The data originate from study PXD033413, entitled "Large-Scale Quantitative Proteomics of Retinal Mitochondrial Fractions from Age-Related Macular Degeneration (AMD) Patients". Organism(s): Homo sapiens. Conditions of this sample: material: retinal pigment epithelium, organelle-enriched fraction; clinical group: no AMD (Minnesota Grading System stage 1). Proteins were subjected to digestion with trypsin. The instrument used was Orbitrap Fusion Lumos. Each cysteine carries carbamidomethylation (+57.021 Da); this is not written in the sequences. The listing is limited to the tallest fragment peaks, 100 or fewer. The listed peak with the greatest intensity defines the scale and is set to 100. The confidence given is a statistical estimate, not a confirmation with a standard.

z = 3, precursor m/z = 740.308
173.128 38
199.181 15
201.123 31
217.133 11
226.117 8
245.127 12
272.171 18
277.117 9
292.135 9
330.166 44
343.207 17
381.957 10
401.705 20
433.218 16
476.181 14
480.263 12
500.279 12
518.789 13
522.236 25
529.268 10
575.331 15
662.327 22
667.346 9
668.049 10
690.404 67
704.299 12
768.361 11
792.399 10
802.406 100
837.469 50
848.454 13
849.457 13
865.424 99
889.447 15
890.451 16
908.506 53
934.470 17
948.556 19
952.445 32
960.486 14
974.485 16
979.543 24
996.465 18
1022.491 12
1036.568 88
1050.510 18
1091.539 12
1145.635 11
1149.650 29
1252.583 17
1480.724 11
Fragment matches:
y4: 522.236
y6 +FV: 768.361
y7 +P: 865.424
y7(2+): 433.218
y8 +M: 996.465
b4: 476.181
b6 +ID: 704.299
What it could be:
  TCVDIDECTEMPFVCSQK | 0.90
PTMs: only the fixed ones; Share of listed intensity explained: 16%; Backbone bonds with an ion: 6 of 17; Source protein: Low-density lipoprotein receptor-related protein 2 (LRP2, P98164); Measured neutral mass: 2217.902 Da; Order not fixed by the main ion series: T1-D4, I5-D6, E7-E10, F13-V14, C15-K18